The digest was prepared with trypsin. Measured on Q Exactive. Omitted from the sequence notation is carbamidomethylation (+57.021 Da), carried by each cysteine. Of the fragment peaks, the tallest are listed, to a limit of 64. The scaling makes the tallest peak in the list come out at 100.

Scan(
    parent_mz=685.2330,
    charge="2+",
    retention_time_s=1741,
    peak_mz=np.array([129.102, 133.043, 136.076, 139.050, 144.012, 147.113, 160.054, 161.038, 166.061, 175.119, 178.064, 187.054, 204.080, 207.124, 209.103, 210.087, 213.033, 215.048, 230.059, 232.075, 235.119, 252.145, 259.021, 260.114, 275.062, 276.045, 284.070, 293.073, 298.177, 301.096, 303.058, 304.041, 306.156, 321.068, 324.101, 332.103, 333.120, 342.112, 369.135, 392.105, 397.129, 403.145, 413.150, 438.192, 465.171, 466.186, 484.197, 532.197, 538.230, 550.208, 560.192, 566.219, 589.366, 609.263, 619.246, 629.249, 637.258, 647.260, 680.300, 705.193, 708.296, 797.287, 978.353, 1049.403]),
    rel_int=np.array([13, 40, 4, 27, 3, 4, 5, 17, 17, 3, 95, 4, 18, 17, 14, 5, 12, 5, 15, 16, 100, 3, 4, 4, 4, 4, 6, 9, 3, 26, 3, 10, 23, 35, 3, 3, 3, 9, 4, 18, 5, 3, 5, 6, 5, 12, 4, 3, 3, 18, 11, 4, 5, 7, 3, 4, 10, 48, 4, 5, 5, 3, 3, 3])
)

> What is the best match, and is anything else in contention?
CCATDDPHACY
ID confidence: 0.99
Other candidates: n/a

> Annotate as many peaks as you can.
a1 = 133.043; Y immonium = 136.076; a2 = 293.073; b2-H2O = 303.058; internal-PHA = 306.156; b2 = 321.068; y2-H2O = 324.101; internal-CAT = 333.120; y2 = 342.112; internal-HAC = 369.135; b3 = 392.105; internal-ATDD = 403.145; y3 = 413.150; internal-DDPH = 465.171; internal-PHAC = 466.186; y4-H2O = 532.197; y4 = 550.208; y5 = 647.260; b6-H2O = 705.193; y8 = 978.353; y9 = 1049.403

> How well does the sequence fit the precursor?
The calculated m/z is 685.2339, so the error is -1.4 ppm.

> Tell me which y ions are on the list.
y2, y3, y4, y5, y8 and y9.

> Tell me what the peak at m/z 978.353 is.
Peak m/z 978.353 -> y8: the last 8 residues (TDDPHACY), charge 1+.

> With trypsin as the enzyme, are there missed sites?
There are none.